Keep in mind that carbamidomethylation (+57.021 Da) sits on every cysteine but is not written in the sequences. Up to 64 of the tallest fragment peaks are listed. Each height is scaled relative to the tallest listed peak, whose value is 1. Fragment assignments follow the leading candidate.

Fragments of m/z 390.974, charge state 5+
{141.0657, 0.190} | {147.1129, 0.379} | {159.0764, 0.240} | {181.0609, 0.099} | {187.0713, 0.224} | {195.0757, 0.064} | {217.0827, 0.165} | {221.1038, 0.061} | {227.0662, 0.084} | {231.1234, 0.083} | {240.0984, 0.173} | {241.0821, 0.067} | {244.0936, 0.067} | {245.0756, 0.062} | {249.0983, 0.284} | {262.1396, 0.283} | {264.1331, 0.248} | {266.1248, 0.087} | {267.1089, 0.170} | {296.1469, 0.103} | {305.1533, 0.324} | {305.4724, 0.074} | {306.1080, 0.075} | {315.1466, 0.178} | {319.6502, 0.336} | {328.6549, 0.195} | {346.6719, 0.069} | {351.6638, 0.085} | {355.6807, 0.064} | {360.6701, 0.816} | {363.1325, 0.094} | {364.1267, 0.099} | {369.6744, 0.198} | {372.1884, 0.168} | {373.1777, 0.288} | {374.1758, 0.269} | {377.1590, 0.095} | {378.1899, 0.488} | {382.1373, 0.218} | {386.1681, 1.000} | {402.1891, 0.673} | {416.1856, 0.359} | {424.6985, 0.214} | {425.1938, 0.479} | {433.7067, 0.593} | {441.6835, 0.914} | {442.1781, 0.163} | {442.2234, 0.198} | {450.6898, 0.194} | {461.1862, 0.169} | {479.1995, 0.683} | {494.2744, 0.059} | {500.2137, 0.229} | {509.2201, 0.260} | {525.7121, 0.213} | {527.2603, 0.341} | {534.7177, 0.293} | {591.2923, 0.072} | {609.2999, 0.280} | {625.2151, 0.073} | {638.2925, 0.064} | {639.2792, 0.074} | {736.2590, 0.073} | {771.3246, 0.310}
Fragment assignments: 147.11 [y_1]; 159.08 [GE-CO internal]; 187.07 [GE internal]; 217.08 [ED-CO internal]; 227.07 [ED-H2O internal]; 244.09 [QD internal]; 245.08 [ED internal]; 249.10 [HE-H2O internal]; 262.14 [y_2]; 264.13 [y_4(2+)]; 266.12 [HQ internal]; 267.11 [HE internal]; 296.15 [b_5-H2O(2+)]; 305.15 [b_5(2+)]; 319.65 [y_5-H2O(2+)]; 328.65 [y_5(2+)]; 360.67 [b_6-H2O(2+)]; 364.13 [HED-H2O internal]; 369.67 [b_6(2+)]; 372.19 [y_3-H2O]; 373.18 [y_3-NH3]; 377.16 [y_6-H2O(2+)]; 382.14 [HED internal]; 386.17 [y_6(2+)]; 424.70 [b_7-H2O(2+)]; 425.19 [b_7-NH3(2+)]; 433.71 [b_7(2+)]; 441.68 [y_7-H2O(2+)]; 442.18 [y_7-NH3(2+)]; 450.69 [y_7(2+)]; 479.20 [y_8(2+)]; 494.27 [b_4]; 527.26 [y_4]; 534.72 [y_9-NH3(2+)]; 591.29 [b_5-H2O]; 609.30 [b_5]; 638.29 [y_5-H2O]; 639.28 [y_5-NH3]; 771.32 [y_6]
Peptide: VKHEDQ(+0.98)QQGEDEHQDK
Certainty: 0.75
Competing matches: VKHEDQQ(+0.98)QGEDEHQDK, 0.20
Protein match: Beta-casein (CSN2, P05814)
Taxon: Homo sapiens

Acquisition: The sample analysed here came from Homo sapiens. Sample conditions: material: breast milk. Protease: trypsin. Precursor fragmentation: HCD.